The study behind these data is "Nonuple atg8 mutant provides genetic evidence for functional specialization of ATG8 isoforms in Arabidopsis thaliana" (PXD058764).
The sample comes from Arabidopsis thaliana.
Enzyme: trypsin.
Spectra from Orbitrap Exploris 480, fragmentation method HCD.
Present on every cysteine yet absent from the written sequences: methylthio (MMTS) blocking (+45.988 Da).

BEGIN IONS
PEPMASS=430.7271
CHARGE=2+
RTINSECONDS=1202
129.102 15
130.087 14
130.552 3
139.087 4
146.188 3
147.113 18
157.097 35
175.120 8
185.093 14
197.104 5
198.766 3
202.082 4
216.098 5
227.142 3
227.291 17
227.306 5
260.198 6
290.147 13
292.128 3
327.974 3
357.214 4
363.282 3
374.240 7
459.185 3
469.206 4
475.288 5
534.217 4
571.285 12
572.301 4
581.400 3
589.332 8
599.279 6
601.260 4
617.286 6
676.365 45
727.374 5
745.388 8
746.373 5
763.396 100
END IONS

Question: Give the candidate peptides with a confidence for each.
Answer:
1. PSSNTNLK [0.99]

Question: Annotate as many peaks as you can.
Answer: 763.396 y7, 676.365 y6, 157.097 a2, 147.113 y1, 129.102 y1-H2O, 185.093 b2, 130.087 y1-NH3, 589.332 y5, 745.388 y7-H2O, 374.240 y3, 260.198 y2, 216.098 internal-NT, 746.373 y7-NH3, 475.288 y4, 469.206 b5-H2O, 202.082 internal-SN, 357.214 y3-NH3, 601.260 b6, 572.301 y5-NH3

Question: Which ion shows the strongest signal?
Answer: The ion y7 gives the peak at m/z 763.396; it corresponds to the last 7 residues (SSNTNLK), charge 1+.